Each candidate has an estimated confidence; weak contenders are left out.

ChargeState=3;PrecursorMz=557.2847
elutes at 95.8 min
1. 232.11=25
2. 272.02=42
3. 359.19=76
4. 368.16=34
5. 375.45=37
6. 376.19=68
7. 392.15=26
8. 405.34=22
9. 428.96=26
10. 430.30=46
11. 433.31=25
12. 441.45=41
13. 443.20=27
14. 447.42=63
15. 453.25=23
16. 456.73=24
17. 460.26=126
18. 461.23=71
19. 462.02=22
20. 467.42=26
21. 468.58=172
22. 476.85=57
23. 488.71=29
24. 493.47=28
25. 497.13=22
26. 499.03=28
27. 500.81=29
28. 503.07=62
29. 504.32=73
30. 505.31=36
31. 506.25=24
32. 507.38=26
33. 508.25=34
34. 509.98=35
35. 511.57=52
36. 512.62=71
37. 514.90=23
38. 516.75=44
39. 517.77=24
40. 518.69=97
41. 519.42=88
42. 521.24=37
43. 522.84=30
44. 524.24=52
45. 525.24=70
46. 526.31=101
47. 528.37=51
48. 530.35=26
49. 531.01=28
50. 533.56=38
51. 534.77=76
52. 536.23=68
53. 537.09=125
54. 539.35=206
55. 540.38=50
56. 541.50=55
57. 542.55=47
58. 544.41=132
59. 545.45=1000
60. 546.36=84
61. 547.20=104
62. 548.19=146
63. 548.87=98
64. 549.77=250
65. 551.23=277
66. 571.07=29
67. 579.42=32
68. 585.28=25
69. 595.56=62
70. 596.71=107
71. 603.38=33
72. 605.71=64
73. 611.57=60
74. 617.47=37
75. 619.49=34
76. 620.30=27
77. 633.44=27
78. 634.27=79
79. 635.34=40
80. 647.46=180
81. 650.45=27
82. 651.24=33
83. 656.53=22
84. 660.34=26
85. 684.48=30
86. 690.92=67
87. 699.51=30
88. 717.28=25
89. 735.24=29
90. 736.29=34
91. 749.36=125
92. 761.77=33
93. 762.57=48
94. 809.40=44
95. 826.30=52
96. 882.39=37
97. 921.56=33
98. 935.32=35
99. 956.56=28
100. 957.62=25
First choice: (tmt)-YQEVWTSSTSPR
P(correct): 99%
PTMs: a TMT 6/10/11-plex tag on the N-terminus
Elemental formula: C71[13C]4H113N18[15N]O24
Calculated mass: 1668.8310 Da
Mass error: +0.7 ppm
Matched intensity: 19%
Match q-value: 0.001
Source protein: Inactive tyrosine-protein kinase PEAK1 (PEAK1, Q9H792)
Protein positions: 531-542
Protein's organism: Homo sapiens
Peak labels: 359.19: y3; 460.26: y4; 518.69: b6++; 521.24: b2; 547.20: y5; 551.23: precursor-H2O+++; 596.71: b8-H2O++; 634.27: y6; 635.34: y6 isotope; 647.46: b9-H2O++; 735.24: y7; 749.36: b4

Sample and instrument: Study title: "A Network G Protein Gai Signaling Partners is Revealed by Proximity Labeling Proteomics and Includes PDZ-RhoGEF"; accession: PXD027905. organism=Homo sapiens. The sample was digested using trypsin. The mass spectrometer used was Orbitrap Fusion, with CID as the fragmentation method. Low-resolution MS/MS; allow 0.5 m/z on fragment masses.